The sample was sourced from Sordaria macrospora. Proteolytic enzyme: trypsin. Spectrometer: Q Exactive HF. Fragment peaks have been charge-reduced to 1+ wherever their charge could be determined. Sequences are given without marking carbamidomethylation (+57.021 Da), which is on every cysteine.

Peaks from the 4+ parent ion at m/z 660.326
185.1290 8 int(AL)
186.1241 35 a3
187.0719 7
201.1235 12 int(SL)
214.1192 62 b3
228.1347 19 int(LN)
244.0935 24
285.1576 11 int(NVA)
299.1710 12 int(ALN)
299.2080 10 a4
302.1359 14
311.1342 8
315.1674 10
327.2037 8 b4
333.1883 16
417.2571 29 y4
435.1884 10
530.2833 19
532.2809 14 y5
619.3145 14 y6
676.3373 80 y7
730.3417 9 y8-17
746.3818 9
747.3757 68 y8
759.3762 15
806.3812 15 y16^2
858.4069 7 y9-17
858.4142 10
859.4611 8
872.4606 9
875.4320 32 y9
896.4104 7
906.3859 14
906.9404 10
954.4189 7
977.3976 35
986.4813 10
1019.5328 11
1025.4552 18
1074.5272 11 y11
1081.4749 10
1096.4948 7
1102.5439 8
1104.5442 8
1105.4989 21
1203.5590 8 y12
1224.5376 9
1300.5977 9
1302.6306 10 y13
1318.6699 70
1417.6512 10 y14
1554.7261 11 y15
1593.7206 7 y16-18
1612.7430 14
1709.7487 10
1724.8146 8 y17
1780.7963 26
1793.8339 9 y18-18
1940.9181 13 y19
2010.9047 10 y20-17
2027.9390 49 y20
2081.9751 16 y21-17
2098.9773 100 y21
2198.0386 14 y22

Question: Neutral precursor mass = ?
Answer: Using (m/z − 1.00728) × 4, the mass is 2637.275 Da.

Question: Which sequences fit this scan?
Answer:
- AAALNVASESLGHDVEAQQAGSDGGKR, probability 99%

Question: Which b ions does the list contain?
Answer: b3 and b4.

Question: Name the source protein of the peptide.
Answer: Uncharacterized protein (SMACR_08461, A0A8S8ZEN4), residues 620 to 646.